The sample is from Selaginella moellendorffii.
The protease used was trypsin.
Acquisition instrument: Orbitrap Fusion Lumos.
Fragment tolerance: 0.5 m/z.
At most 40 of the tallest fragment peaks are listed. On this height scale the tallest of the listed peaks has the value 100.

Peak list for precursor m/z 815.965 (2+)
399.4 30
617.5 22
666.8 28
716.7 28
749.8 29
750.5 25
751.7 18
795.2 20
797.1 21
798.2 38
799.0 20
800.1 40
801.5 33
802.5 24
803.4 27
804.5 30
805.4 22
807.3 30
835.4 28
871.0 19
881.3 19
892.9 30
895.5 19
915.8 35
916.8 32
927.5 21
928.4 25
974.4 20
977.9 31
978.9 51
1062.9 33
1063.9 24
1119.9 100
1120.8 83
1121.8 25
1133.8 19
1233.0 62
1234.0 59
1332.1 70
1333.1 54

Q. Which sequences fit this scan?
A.
1. WIVIGFNALEEIVK - confident

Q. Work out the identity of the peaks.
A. 617.5 y5, 801.5 y7 +AL, 915.8 y8 +N, 1062.9 y9 +F, 1119.9 y10 +G, 1233.0 y11 +I, 1332.1 y12 +V, 666.8 y12^2+, 399.4 b3 +WIV, 716.7 b6 +IGF, 807.3 precursor-H2O^2+, 1063.9 y9 M+1, 1120.8 y10 M+1, 1234.0 y11 M+1, 1333.1 y12 M+1

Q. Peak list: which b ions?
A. b3 and b6.

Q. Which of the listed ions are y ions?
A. y5, y7, y8, y9, y10, y11 and y12.

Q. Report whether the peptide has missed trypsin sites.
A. The peptide contains none.

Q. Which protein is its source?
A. Glutathione transferase (SELMODRAFT_170109, D8RC22), residues 132 to 145 (shared; other genes: 1).